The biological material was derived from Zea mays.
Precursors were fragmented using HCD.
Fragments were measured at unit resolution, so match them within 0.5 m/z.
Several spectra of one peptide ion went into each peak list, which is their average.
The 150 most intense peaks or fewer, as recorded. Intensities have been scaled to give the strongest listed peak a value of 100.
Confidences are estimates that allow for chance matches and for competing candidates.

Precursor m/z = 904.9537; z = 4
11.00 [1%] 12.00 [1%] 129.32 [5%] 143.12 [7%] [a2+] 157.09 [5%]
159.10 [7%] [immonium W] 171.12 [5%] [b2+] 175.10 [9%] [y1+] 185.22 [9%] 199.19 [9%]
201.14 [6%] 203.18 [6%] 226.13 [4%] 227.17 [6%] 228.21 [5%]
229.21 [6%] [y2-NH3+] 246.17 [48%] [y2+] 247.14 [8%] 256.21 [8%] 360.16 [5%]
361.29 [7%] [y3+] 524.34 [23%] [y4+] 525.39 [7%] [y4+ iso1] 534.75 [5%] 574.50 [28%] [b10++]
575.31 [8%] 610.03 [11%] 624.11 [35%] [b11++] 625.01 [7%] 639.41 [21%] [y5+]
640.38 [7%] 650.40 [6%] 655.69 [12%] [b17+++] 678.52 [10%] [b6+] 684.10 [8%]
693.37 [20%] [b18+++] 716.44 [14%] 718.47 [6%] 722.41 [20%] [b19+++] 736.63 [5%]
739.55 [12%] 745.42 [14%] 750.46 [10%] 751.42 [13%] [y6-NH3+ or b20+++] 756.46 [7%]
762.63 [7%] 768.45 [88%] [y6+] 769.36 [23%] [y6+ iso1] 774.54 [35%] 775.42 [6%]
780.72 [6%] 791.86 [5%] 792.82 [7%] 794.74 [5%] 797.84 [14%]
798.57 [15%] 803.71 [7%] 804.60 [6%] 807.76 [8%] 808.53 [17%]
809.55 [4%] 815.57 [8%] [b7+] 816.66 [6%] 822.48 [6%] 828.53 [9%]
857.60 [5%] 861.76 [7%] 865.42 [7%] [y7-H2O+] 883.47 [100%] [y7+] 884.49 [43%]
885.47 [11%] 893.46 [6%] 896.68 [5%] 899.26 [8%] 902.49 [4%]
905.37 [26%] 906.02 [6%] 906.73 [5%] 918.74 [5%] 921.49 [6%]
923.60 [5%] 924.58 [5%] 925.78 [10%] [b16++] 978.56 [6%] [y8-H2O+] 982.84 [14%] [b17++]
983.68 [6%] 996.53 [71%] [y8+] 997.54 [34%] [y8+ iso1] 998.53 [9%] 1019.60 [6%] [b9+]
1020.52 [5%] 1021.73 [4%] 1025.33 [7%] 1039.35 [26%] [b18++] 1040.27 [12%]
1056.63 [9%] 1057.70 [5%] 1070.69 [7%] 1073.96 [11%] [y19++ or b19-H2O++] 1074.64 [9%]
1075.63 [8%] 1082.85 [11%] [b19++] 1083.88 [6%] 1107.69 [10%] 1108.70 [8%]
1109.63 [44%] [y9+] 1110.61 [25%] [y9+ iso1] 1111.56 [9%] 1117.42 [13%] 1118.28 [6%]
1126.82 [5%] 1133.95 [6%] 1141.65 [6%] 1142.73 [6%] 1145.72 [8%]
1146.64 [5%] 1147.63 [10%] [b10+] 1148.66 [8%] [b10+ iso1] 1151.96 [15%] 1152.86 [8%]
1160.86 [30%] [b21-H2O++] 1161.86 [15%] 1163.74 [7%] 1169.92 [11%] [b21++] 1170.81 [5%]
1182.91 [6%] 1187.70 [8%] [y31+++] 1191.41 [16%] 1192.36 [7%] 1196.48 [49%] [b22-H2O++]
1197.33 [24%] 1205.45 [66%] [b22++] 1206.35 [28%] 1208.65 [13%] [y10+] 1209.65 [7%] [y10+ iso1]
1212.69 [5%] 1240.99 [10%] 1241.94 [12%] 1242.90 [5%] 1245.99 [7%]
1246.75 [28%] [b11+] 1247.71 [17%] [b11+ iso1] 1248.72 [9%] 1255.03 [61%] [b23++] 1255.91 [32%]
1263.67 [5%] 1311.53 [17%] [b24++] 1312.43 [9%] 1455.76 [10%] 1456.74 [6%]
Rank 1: GLAWLHHGFQVPQIHQNLSSSAVLLDEDYDAR (99%)
Mods: none; Formula: C162H242N46O49; Calculated monoisotopic mass: 3615.7859 Da; Bond coverage: 22 of 31; Stretches of unproven order: A3-H6, G8-F9, P12-Q16